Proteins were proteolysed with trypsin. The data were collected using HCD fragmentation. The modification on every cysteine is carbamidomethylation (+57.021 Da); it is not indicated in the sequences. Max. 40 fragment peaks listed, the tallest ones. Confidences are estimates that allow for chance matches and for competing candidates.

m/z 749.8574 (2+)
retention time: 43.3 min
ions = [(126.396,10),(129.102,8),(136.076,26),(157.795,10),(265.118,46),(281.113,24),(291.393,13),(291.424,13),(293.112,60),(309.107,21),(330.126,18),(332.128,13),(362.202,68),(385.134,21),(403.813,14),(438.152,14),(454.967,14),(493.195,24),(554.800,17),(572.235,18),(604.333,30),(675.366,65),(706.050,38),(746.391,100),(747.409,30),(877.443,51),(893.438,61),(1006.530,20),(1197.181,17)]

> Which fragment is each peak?
362.202 y3 +SQK
604.333 y5 +EI
675.366 y6 +A
746.391 y7 +A
893.438 y8 +M[+15.9949]
1006.530 y9 +L
293.112 b2 +YE
493.195 b4 +EA
129.102 y1-H2O
265.118 a2
136.076 Y immonium

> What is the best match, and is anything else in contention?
{"YEEALM[+15.9949]AAEISQK": "almost certain, 99%"}

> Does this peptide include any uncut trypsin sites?
None were missed.

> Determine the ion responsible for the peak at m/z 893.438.
You are looking at y8 at m/z 893.438, which corresponds to the last 8 residues (MAAEISQK), charge 1+.